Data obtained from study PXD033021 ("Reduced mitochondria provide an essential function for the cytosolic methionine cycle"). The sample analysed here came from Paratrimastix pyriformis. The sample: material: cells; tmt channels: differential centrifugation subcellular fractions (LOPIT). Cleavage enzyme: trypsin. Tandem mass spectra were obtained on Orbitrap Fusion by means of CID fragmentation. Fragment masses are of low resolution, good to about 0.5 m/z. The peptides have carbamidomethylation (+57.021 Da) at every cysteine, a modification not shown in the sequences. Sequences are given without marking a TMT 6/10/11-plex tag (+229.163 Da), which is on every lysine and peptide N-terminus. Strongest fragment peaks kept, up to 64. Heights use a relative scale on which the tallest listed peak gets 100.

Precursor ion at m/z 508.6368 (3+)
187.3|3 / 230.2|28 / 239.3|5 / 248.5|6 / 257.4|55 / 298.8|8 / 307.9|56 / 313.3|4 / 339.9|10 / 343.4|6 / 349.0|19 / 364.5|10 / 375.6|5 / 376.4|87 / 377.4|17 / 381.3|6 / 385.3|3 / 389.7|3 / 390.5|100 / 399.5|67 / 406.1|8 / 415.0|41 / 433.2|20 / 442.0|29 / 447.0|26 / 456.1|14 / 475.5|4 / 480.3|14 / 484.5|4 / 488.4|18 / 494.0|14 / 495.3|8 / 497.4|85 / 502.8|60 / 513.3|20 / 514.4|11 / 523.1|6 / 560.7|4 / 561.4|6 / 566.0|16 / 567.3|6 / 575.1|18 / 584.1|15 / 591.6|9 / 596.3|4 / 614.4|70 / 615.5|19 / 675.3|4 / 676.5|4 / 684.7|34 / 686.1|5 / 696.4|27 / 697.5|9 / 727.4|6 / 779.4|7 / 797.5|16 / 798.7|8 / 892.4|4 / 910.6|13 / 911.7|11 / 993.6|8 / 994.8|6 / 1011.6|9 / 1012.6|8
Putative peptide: LHSETITHK
Certainty: 99%
PTMs: only the fixed ones; Formula: C62[13C]8H116N16[15N]2O19; Error: +0.8 ppm; Matched intensity: 77%; Cleavages seen: 8 of 8; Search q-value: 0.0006; Observed mass: 1522.889 Da; Stretches of unproven order: none
Matched peaks:
187.3|3 none / 230.2|28 none / 239.3|5 none / 248.5|6 none / 257.4|55 y2 2+ / 298.8|8 none / 307.9|56 y3 2+ / 313.3|4 none / 339.9|10 b4-H2O 2+ / 343.4|6 b1 / 349.0|19 b4 2+ or y7 3+ / 364.5|10 y4 2+ / 375.6|5 none / 376.4|87 y1 / 377.4|17 y1 M+1 / 381.3|6 none / 385.3|3 none / 389.7|3 none / 390.5|100 b5-H2O 2+ / 399.5|67 b5 2+ / 406.1|8 none / 415.0|41 y5 2+ / 433.2|20 none / 442.0|29 none / 447.0|26 b6-H2O 2+ / 456.1|14 b6 2+ / 475.5|4 none / 480.3|14 b2 / 484.5|4 none / 488.4|18 none / 494.0|14 none / 495.3|8 y2-H2O / 497.4|85 b7-H2O 2+ / 502.8|60 precursor-H2O 3+ / 513.3|20 y2 / 514.4|11 none / 523.1|6 y7 2+ / 560.7|4 none / 561.4|6 none / 566.0|16 b8-H2O 2+ / 567.3|6 b3 / 575.1|18 b8 2+ / 584.1|15 none / 591.6|9 y8 2+ / 596.3|4 y3-H2O / 614.4|70 y3 / 615.5|19 y3 M+1 / 675.3|4 none / 676.5|4 none / 684.7|34 none / 686.1|5 none / 696.4|27 b4 / 697.5|9 b4 M+1 / 727.4|6 y4 / 779.4|7 b5-H2O / 797.5|16 b5 / 798.7|8 none / 892.4|4 b6-H2O / 910.6|13 b6 / 911.7|11 none / 993.6|8 b7-H2O / 994.8|6 none / 1011.6|9 b7 / 1012.6|8 none